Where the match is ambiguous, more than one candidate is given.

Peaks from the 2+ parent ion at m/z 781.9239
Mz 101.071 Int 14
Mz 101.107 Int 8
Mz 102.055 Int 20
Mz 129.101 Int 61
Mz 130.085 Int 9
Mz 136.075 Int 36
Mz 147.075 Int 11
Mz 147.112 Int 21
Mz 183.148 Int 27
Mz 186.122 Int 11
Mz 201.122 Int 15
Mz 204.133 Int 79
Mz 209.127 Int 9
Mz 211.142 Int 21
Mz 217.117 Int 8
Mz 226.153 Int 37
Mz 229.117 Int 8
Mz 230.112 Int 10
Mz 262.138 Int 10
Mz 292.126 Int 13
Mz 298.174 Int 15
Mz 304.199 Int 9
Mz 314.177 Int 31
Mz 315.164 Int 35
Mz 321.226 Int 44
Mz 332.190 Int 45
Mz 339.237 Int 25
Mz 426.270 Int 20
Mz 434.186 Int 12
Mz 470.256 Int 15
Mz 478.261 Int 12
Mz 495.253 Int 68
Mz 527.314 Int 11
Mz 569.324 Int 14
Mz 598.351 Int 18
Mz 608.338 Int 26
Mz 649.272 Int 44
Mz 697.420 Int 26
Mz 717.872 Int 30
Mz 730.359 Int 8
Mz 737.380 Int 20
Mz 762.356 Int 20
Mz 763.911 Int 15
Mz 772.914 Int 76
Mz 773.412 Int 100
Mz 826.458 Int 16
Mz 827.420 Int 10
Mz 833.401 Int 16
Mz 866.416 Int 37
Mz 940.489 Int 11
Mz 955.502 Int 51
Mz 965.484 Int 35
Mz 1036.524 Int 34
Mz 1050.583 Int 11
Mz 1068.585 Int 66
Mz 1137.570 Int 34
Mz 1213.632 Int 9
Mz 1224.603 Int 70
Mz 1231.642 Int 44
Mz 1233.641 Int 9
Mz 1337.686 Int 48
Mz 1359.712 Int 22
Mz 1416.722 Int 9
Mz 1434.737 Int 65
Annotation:
147.112: y1 +K
204.133: y2 +G
332.190: y3 +Q
495.253: y4 +Y
608.338: y5 +I
737.380: y6 +E
866.416: y7 +E
965.484: y8 +V
1036.524: y9 +A
1137.570: y10 +T
1224.603: y11 +S
1337.686: y12 +L
1434.737: y13 +P
717.872: y13^2
226.153: b2 +KP
339.237: b3 +L
426.270: b4 +S
527.314: b5 +T
598.351: b6 +A
697.420: b7 +V
826.458: b8 +E
955.502: b9 +E
1068.585: b10 +I
1231.642: b11 +Y
1359.712: b12 +Q
1416.722: b13 +G
129.101: y1-H2O
130.085: y1-NH3
186.122: y2-H2O
315.164: y3-NH3
209.127: b2-NH3
321.226: b3-H2O
1050.583: b10-H2O
1213.632: b11-H2O
101.107: a1
772.914: prec-H2O^2
773.412: prec-NH3^2
183.148: internal PL-CO
201.122: internal LS
211.142: internal PL
229.117: internal VE
292.126: internal YQ
298.174: internal PLS
470.256: internal PLSTA
569.324: internal PLSTAV
101.071: immonium Q
102.055: immonium E
136.075: immonium Y
Match: KPLSTAVEEIYQGK
Certainty: 99%
Modifications: none
Formula: C70H115N17O23
Monoisotopic mass: 1561.8352 Da
Mass error: -1.2 ppm
Intensity explained: 87%
Source protein: DNA-directed RNA polymerase subunit omega (rpoZ, A0ABX6J3U9)
Precursor neutral mass: 1561.833 Da
Stretches of unproven order: none

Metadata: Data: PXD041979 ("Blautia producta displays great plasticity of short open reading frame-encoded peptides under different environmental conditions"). The sample is from Blautia producta ATCC 27340 = DSM 2950. These conditions combined YCFA or BHI medium, different pH values and supplements (yeast extract, short-chain fatty acids or LPS). Full proteomes and low-molecular-weight fractions (after acidic or basic depletion of large proteins) were analysed by bottom-up proteomics, and two conditions were also analysed by top-down proteomics. Sample conditions: strain: DSM 2950; genome: CP039126; material: cells; time: exponential phase; medium: YCFA; extract: low-molecular-weight fraction, basic depletion (ACN/TEAB). Enzyme: trypsin. Fragmentation method: HCD.